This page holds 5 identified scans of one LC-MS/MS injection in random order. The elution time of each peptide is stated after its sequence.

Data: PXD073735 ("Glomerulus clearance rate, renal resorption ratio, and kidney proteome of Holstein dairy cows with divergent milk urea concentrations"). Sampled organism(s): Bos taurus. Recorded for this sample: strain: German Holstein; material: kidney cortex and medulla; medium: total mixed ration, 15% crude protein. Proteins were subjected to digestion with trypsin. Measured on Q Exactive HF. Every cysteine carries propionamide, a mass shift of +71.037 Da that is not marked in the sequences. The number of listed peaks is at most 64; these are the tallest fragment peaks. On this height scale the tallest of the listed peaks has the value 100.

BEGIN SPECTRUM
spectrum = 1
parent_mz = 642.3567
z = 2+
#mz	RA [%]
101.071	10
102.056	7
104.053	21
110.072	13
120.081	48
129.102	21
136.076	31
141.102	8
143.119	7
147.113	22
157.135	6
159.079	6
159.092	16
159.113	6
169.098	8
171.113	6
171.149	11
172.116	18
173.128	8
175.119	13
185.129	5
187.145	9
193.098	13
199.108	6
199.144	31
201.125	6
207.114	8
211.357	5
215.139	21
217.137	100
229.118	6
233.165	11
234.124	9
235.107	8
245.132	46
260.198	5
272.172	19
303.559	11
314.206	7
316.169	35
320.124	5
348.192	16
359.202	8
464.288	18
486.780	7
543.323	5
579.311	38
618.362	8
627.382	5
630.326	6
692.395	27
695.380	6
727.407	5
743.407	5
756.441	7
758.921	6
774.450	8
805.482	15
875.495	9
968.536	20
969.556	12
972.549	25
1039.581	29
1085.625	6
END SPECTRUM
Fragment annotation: 104.053 imm. M; 120.081 imm. F; 129.102 y1-H2O; 136.076 imm. Y; 147.113 y1; 157.135 int LA-CO; 185.129 int LA; 201.125 int IN(deam)-CO; 207.114 int AY-CO; 217.137 a2; 229.118 int IN(deam); 235.107 int AY; 245.132 b2; 260.198 y2; 316.169 b3; 320.124 int N(deam)GF; 348.192 int LAY; 464.288 y4; 579.311 y5; 692.395 y6; 805.482 y7; 968.536 y8; 1039.581 y9
Match: MLAYLIN(deam)GFIK
ID confidence: 99%
RT: 80.4 min

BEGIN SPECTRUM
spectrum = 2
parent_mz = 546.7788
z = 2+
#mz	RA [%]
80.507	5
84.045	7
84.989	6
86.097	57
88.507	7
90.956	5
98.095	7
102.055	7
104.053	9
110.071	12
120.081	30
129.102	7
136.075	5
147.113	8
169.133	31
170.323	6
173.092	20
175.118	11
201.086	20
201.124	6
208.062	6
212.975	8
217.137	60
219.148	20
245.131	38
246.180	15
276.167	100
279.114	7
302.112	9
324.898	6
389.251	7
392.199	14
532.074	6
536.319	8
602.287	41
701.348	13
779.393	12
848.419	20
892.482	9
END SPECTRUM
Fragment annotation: 86.097 imm. L/I; 104.053 imm. M; 120.081 imm. F; 175.118 y1; 217.137 a2; 245.131 b2; 276.167 y2; 279.114 int MF; 392.199 b3; 602.287 y6; 848.419 y8
Match: IMFVGGPN(deam)TR
ID confidence: 99%
RT: 55.8 min

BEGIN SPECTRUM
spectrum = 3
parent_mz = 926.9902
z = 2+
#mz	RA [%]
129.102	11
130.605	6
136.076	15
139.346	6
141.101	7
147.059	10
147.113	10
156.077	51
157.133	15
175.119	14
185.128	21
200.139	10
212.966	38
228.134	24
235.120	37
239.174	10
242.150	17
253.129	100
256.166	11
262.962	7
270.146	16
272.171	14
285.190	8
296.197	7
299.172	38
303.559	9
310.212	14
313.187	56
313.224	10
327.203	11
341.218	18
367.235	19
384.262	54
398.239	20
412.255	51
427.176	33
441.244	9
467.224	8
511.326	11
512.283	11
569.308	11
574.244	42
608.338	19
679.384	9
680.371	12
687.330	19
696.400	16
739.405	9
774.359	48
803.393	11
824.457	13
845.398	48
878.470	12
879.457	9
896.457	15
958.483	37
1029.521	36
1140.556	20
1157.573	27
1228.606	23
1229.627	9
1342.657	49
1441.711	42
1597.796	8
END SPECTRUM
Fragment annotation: 156.077 y1; 157.133 a2; 185.128 b2; 228.134 int AGV; 235.120 y2-H2O; 242.150 int LAG; 253.129 y2; 256.166 b3; 285.190 a4; 313.187 b4; 327.203 int AGVV; 341.218 int LAGV; 384.262 a5; 412.255 b5; 427.176 y3; 511.326 b6; 574.244 y4; 608.338 b7-NH3; 679.384 b8-NH3; 687.330 y5; 696.400 b8; 774.359 y6; 824.457 b9; 845.398 y7; 878.470 b10-NH3; 958.483 y8; 1029.521 y9; 1140.556 y10-NH3; 1157.573 y10; 1228.606 y11; 1342.657 y12; 1441.711 y13
Match: ALAGVVNAQALASIFCPH
ID confidence: 99%
RT: 83.2 min

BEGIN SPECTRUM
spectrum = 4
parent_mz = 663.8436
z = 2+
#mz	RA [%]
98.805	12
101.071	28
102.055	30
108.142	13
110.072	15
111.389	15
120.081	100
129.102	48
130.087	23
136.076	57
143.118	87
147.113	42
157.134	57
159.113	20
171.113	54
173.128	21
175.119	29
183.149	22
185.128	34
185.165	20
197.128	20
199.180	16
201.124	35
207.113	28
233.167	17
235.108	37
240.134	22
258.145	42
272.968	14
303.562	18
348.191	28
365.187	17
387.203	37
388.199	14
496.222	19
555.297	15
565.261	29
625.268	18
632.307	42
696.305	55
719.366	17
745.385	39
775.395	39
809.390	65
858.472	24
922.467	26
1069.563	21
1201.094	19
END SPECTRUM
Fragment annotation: 102.055 imm. E; 120.081 imm. F; 129.102 y1-H2O; 130.087 y1-NH3; 143.118 a2; 147.113 y1; 157.134 int LA-CO; 171.113 b2; 173.128 int IS-CO; 185.128 int LA; 201.124 int IS; 207.113 int SF-CO; 235.108 int SF; 240.134 b3-H2O; 258.145 b3; 348.191 int ISF; 365.187 y3; 387.203 b4-H2O; 496.222 y4; 625.268 y5; 632.307 y6-CH4SO; 696.305 y6; 809.390 y7; 858.472 y8-CH4SO; 922.467 y8
Match: GISFLLAEMAM(ox)K
ID confidence: 90%
Other candidates: GISFLLAEM(ox)AMK, 10%
The doubt is over which residue is modified.
RT: 79.6 min

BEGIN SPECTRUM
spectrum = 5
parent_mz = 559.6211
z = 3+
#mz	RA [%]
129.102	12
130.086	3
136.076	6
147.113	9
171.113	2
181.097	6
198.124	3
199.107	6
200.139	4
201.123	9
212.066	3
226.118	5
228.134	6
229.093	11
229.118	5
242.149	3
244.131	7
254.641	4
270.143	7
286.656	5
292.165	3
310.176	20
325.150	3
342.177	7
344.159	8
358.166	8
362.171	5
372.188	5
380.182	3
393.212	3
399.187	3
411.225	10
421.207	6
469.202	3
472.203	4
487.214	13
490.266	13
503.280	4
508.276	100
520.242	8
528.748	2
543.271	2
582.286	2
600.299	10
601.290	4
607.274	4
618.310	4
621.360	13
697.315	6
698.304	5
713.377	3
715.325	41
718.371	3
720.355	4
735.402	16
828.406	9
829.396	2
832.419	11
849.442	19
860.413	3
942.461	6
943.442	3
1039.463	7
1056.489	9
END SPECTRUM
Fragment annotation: 129.102 y1-H2O; 130.086 y1-NH3; 136.076 imm. Y; 147.113 y1; 171.113 int PT-CO; 181.097 int PT-H2O; 199.107 int PT; 200.139 int IN-CO; 201.123 int DL-CO; 226.118 b2-H2O; 228.134 int IN; 229.093 int NN; 229.118 int DL; 244.131 b2; 254.641 y4^2; 292.165 y2-H2O; 310.176 y2; 342.177 int INN; 344.159 int PTY-H2O; 358.166 b6^2; 362.171 int PTY; 372.188 b3; 393.212 y3-H2O; 411.225 y3; 469.202 b4-H2O; 472.203 int QDLD; 487.214 b4; 490.266 y4-H2O; 508.276 y4; 520.242 b9-NH3^2; 528.748 b9^2; 582.286 b5-H2O; 600.299 b5; 621.360 y5; 697.315 b6-H2O; 698.304 b6-NH3; 715.325 b6; 718.371 y6-NH3; 735.402 y6; 828.406 b7; 832.419 y7-NH3; 849.442 y7; 942.461 b8; 1039.463 b9-NH3; 1056.489 b9
Match: N(deam)KQDLDINNIPTYK
ID confidence: 90%
Other candidates: NKQ(deam)DLDINNIPTYK, 10%
The doubt is over which residue is modified.
RT: 52.9 min